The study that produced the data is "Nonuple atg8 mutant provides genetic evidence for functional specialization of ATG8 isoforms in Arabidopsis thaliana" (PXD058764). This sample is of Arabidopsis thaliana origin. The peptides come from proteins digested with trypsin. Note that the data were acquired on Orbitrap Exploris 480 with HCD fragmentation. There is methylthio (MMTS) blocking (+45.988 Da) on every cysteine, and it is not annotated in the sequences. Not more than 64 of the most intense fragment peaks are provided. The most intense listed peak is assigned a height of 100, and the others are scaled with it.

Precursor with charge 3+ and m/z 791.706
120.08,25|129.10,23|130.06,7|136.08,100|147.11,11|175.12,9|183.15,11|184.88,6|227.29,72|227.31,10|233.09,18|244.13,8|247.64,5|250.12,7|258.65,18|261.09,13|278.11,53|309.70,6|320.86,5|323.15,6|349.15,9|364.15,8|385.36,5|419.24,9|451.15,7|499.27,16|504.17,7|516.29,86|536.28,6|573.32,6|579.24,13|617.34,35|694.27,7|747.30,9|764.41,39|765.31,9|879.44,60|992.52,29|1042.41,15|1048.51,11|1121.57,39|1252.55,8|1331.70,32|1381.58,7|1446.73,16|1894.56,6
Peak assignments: y1+ (175.12); y3+ (419.24); y4+ (516.29); y4++ (258.65); y5+ (617.34); y6+ (764.41); y7+ (879.44); y8+ (992.52); y9+ (1121.57); y11+ (1331.70); y12+ (1446.73); y18++ (1048.51); b2+ (278.11); b3+ (349.15); b9+ (1042.41); b11+ (1252.55); y4-NH3+ (499.27); b2-NH3+ (261.09); b5-NH3+ (504.17); a2+ (250.12); internal-DK (244.13); internal-DFT (364.15); internal-N[Deamidated]GYD (451.15); immonium F (120.08); immonium Y (136.08)
Top candidate: YNAN[Deamidated]GYDKDPIEIDFTPPFR - fairly confident
Modified residues: deamidation on N4; Chemical formula: C109H153N25O35; Backbone bonds with an ion: 12 of 19; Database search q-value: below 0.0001; Observed mass: 2372.096 Da; Order not shown by the fragments: Y1-N2, N4-K8, P10-I11, P18-F19